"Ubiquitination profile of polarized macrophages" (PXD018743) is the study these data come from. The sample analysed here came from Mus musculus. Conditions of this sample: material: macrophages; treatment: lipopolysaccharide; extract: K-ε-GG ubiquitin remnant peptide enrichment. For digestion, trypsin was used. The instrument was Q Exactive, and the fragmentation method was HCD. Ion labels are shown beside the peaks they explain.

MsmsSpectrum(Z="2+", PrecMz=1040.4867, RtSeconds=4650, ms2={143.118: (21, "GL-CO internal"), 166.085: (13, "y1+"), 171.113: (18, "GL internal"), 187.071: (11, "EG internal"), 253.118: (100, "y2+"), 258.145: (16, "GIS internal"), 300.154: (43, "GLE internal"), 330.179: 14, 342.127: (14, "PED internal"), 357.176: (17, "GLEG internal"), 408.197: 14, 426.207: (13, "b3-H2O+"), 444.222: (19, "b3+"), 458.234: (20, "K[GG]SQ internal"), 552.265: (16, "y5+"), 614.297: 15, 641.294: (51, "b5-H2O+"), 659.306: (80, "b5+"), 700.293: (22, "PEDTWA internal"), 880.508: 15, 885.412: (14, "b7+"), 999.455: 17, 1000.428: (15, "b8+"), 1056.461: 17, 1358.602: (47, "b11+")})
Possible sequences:
1. NSK[GG]SQPEDTWAGLEGISF [probable]
Modifications: a diglycine remnant of ubiquitin on K3
Calculated mass: 2078.9545 Da
Precursor error: +2.1 ppm
Share of listed intensity explained: 86%
Bonds covered: 8 of 17
Source protein: E3 ubiquitin-protein ligase RNF213 (Rnf213, E9Q555)
Taxon: Mus musculus
Neutral mass: 2078.959 Da